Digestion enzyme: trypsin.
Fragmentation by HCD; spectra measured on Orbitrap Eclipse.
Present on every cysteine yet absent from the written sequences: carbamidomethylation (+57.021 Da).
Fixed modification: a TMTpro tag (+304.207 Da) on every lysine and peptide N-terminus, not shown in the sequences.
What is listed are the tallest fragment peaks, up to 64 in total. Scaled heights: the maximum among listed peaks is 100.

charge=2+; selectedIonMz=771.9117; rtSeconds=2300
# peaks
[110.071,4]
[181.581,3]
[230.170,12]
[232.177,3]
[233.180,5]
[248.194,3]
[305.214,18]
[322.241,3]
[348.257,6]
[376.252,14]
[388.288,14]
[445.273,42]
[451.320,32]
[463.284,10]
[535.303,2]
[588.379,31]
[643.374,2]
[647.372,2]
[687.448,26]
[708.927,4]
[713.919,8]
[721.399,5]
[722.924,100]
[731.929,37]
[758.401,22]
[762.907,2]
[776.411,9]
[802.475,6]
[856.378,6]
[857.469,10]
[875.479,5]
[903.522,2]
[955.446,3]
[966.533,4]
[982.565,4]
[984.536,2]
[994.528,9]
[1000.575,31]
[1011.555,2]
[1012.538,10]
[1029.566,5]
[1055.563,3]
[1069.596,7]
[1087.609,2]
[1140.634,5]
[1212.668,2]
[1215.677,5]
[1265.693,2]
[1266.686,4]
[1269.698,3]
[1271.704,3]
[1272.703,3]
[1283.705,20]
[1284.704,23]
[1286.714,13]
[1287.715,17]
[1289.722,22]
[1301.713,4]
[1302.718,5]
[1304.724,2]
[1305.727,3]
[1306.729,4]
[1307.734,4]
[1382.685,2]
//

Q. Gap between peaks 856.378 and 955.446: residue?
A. Between the peaks lies a gap of 99.068, matching valine (V), for which the residue mass is 99.068.

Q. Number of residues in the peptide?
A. A total of 8 residues.

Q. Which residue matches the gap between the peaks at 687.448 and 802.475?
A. The distance between the peaks is 115.027, which fits the residue mass of aspartate (D), 115.027.

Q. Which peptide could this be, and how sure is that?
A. AS[Phospho]PTDVHK - 99%

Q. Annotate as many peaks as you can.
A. immonium H at 110.071, intact tag at 305.214, a1 at 348.257, b1 at 376.252, b2-H3PO4 at 445.273, y1 at 451.320, y7-H3PO4²⁺ at 535.303, y2 at 588.379, b4-H3PO4 at 643.374, y3 at 687.448, p-H3PO4²⁺ at 722.924, b5-H3PO4 at 758.401, p-H2O²⁺ at 762.907, y4 at 802.475, b5 at 856.378, b6-H3PO4 at 857.469, y5 at 903.522, b6 at 955.446, y6-H2O at 982.565, b7-H3PO4 at 994.528, y6 at 1000.575, y7-H3PO4 at 1069.596

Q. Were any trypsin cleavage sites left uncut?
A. The peptide contains none.

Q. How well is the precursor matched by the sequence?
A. m/z (calc) = 771.9123; error = -0.7 ppm.

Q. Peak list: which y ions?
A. y1, y2, y3, y4, y5 and y6.

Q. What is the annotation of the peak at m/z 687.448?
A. That peak, m/z 687.448, is y3: the last 3 residues (VHK), charge 1+.